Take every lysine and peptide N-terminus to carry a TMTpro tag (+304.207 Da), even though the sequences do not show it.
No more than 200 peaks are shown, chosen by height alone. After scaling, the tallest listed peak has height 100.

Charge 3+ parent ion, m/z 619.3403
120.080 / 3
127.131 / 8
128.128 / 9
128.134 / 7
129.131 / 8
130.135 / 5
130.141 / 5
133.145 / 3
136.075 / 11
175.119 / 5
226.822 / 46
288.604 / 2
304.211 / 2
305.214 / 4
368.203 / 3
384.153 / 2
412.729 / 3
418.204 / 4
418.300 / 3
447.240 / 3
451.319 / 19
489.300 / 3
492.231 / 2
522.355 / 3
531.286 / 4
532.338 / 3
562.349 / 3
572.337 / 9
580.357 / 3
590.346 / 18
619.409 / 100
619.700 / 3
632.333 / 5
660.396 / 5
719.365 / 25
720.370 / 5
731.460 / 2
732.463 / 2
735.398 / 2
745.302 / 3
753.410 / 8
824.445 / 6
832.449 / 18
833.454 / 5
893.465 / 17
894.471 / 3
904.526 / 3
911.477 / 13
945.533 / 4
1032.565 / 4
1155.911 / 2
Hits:
* PSTYASIISTIQDR: 0.99
Chemical formula: C75[13C]7H135N19[15N]2O27 | Calculated monoisotopic mass: 1855.0012 Da | Cleavages seen: 11 of 13 | Stretches of unproven order: P1-S2, Q12-D13
Fragment assignments: 127.13 -> reporter ion | 128.13 -> reporter ion | 128.13 -> reporter ion | 129.13 -> reporter ion | 130.14 -> reporter ion | 130.14 -> reporter ion | 133.15 -> reporter ion | 136.08 -> Y immonium | 175.12 -> y1 | 305.21 -> intact tag | 418.20 -> y3 | 489.30 -> b2 | 531.29 -> y4 | 562.35 -> a3 | 572.34 -> b3-H2O | 590.35 -> b3 | 632.33 -> y5 | 719.37 -> y6 | 720.37 -> y6 isotope | 735.40 -> b4-H2O | 753.41 -> b4 | 824.45 -> b5 | 832.45 -> y7 | 833.45 -> y7 isotope | 893.47 -> b6-H2O | 894.47 -> b6-H2O isotope | 911.48 -> b6 | 945.53 -> y8 | 1032.57 -> y9

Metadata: The sample was digested using trypsin. MS used: Orbitrap Fusion Lumos.